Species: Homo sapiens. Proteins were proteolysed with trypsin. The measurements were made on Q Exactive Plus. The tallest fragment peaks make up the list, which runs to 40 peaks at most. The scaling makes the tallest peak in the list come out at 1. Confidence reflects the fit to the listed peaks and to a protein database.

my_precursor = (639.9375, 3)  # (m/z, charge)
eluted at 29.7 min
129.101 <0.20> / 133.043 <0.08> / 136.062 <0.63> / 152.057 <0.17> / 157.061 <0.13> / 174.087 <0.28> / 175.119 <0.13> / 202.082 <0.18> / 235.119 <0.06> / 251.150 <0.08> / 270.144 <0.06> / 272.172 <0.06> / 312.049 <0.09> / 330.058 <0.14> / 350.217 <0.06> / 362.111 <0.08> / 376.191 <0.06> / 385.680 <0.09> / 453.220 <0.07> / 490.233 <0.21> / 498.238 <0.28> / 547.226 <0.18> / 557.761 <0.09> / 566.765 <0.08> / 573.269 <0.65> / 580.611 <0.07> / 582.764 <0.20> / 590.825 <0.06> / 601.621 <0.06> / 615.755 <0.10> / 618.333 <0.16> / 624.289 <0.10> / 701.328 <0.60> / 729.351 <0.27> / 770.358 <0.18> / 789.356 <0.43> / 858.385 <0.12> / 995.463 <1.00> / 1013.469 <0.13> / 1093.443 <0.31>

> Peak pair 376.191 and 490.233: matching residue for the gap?
A difference of 114.042 is observed; it matches asparagine (N), residue mass 114.043.

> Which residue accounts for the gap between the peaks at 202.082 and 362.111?
The residue matching the gap of 160.029 is cysteine (C) with carbamidomethylation, residue mass 160.031.

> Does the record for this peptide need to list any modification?
Yes, it is modified: carbamidomethylation on C3 and phosphorylation on S10.

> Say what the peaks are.
175.119 y1, 376.191 y3, 490.233 y4, 701.328 y6, 1093.443 y9, 547.226 y9^2+, 615.755 y10^2+, 202.082 b2, 362.111 b3, 770.358 y7-H3PO4, 385.680 y7-H3PO4^2+, 995.463 y9-H3PO4, 498.238 y9-H3PO4^2+, 566.765 y10-H3PO4^2+, 174.087 a2, 235.119 int HP, 251.150 int LH, 350.217 int VLH, 133.043 C(cam) immonium

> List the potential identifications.
NSC(+57.02)NVLHPQS(+79.97)PNNSNR (near certain)

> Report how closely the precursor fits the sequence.
Referenced to the computed m/z of 639.9389, the error is -2.2 ppm.